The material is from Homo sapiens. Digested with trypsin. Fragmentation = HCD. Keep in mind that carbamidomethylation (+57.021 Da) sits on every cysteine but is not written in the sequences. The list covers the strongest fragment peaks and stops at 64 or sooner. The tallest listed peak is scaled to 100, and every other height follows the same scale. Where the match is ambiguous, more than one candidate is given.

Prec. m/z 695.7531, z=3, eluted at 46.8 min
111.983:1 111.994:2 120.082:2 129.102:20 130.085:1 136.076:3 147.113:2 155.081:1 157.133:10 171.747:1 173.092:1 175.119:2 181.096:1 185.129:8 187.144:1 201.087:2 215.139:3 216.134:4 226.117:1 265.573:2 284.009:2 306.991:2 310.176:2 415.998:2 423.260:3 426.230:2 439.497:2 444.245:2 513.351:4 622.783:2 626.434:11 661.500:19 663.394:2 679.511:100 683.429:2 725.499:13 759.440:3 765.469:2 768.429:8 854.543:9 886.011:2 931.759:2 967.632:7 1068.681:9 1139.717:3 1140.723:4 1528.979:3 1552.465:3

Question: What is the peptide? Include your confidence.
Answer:
  VSKEIFNKATLEVILRPK	99%

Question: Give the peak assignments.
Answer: 147.113 y1, 513.351 y4, 626.434 y5, 725.499 y6, 854.543 y7, 967.632 y8, 1068.681 y9, 1139.717 y10, 444.245 b4, 129.102 y1-18, 130.085 y1-17, 426.230 b4-18, 120.082 F immonium

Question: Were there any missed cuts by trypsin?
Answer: 2 (after K3 and K8).